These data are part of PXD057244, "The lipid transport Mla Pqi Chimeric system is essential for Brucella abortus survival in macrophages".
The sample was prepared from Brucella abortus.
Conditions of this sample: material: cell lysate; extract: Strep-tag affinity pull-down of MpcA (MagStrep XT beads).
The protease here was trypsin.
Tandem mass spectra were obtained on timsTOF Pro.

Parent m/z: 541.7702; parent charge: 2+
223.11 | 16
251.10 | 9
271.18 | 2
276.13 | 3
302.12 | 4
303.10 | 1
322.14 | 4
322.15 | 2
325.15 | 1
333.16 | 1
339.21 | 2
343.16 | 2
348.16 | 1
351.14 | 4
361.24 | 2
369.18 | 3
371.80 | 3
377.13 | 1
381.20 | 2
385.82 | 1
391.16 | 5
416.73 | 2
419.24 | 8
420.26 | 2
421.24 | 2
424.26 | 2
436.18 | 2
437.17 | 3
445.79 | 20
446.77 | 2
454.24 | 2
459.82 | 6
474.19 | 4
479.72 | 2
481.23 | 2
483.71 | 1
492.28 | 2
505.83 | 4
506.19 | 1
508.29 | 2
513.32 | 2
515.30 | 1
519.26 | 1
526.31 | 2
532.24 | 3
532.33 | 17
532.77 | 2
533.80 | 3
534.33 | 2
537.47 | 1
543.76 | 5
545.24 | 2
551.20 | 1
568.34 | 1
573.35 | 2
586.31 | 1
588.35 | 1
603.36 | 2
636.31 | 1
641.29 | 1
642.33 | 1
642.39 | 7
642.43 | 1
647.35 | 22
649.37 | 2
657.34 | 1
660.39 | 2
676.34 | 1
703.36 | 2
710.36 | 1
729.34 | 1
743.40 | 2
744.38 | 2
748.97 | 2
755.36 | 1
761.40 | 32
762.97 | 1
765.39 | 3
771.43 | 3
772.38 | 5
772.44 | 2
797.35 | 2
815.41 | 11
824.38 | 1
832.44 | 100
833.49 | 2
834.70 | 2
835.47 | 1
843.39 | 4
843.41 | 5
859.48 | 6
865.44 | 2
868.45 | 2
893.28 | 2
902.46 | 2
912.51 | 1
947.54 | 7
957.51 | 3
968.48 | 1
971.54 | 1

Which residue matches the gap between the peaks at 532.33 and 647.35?
The residue mass of aspartate (D) is 115.03, which matches the gap of 115.02.

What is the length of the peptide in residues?
9 residues long.

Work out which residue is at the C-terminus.
Arginine, written R.

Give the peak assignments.
419.24: y3, 532.33: y4, 647.35: y5, 761.40: y6, 381.20: y6++, 832.44: y7, 416.73: y7++, 251.10: b2, 322.14: b3, 436.18: b4, 271.18: y2-NH3, 515.30: y4-NH3, 744.38: y6-NH3, 815.41: y7-NH3, 223.11: a2, 532.77: precursor-H2O++, 343.16: NDI internal

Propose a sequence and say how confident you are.
SYANDIMLR
Reliability: confident, 99%

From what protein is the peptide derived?
Fructose-1,6-bisphosphate aldolase (fbaA, Q578Z2), residues 55 to 63.

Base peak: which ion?
For m/z 832.44, the assignment is y7: the last 7 residues (ANDIMLR), charge 1+.